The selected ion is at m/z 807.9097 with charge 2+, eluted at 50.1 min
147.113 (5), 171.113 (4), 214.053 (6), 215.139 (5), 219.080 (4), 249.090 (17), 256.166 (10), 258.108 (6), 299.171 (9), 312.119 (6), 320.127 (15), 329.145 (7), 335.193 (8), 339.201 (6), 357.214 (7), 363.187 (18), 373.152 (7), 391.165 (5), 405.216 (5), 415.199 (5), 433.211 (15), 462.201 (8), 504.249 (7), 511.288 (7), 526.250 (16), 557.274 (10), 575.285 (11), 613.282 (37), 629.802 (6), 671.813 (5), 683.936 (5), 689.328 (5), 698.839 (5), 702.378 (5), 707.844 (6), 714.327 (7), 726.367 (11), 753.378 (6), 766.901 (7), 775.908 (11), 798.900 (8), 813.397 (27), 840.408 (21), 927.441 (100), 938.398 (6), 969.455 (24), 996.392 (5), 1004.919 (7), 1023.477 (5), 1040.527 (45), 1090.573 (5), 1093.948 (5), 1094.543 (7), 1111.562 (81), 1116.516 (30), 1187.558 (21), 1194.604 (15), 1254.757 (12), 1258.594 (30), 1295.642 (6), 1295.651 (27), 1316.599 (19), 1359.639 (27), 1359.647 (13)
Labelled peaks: 147.113 = y1; 363.187 = y3; 526.250 = y4; 613.282 = y5; 726.367 = y6; 813.397 = y7; 927.441 = y8; 1040.527 = y9; 1111.562 = y10; 1258.594 = y11; 629.802 = y11^2; 1359.647 = y12; 256.166 = b3; 357.214 = b4; 504.249 = b5; 575.285 = b6; 1094.543 = y10-NH3; 1194.604 = y11-CH4SO; 1295.651 = y12-CH4SO; 671.813 = y12-NH3^2; 339.201 = b4-H2O; 511.288 = b6-CH4SO; 557.274 = b6-H2O; 775.908 = parent-CH4SO^2; 798.900 = parent-H2O^2; 215.139 = int. IT; 219.080 = int. M[+15.9949]A; 249.090 = int. TM[+15.9949]; 299.171 = int. AIN; 320.127 = int. TM[+15.9949]A; 433.211 = int. AITM[+15.9949]
Best candidate: AAITM[+15.9949]AINSLSYSEK
Probability: 0.99
PTMs: oxidation on M5 | Elemental formula: C69H115N17O25S | Theoretical neutral mass: 1613.7971 Da | Cleavages seen: 11 of 14 | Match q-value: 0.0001 | Protein: Global transcriptional regulator CodY (codY, P63843) | Protein positions: 170-184 | Protein's organism: Staphylococcus aureus | Neutral mass: 1613.805 Da | Stretches of unproven order: A1-I3, S13-E14

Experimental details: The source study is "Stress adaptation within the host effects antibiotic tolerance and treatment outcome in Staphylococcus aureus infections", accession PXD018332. This one is from Staphylococcus aureus. The study asks how host-mediated stress (acidic pH, neutrophils, murine abscesses) and antibiotic treatment promote antibiotic-tolerant persisters in Staphylococcus aureus. Proteomics of insoluble protein fractions was used to link protein aggregation with dormancy and regrowth. The sample: extract: insoluble protein fraction, trypsin digest. The digesting enzyme was trypsin. Instrument = Q Exactive.